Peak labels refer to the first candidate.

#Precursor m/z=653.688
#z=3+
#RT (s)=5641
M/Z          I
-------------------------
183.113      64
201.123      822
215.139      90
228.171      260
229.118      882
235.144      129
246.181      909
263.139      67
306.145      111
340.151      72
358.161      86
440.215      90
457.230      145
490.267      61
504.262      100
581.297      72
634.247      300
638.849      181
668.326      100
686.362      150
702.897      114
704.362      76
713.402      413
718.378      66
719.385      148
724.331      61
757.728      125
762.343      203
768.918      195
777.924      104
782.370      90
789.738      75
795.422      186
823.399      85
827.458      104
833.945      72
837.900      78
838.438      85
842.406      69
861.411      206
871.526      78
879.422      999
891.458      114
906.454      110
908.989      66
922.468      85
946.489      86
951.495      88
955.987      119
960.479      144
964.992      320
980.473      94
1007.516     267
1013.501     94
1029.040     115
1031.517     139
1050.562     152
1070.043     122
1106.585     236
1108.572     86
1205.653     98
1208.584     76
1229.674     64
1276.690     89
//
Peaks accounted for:
| m/z | ion |
|---|---|
| 871.526 | y8 |
| 1229.674 | y11 |
| 713.402 | y13++ |
| 777.924 | y14++ |
| 827.458 | y15++ |
| 908.989 | y16++ |
| 306.145 | b3 |
| 768.918 | y14-H2O++ |
Peptide call: AAYVEPVDDKALLENAIK (confidence 90%)
PTMs: none
Share of listed intensity explained: 10%
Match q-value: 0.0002
Precursor neutral mass: 1958.042 Da
Another precursor seems to contribute: VELDVKFDFDKAVVKPNSYGDVK/4 at m/z 653.85, with b2 229.118, y2 246.181, b4 457.230, y5 581.297, y6 668.326, y7 782.370, y8 879.422, b8 946.489, y9 1007.516, y10 1106.585, y11 1205.653, b10 1208.584, y12 1276.690

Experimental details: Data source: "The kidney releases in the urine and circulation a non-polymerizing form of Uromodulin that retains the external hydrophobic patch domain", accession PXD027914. Experimental condition: organism: Homo sapiens; method: Orbitrap Fusion Lumos, trypsin digest, EThcD. Protease: trypsin. Fragmentation used: HCD.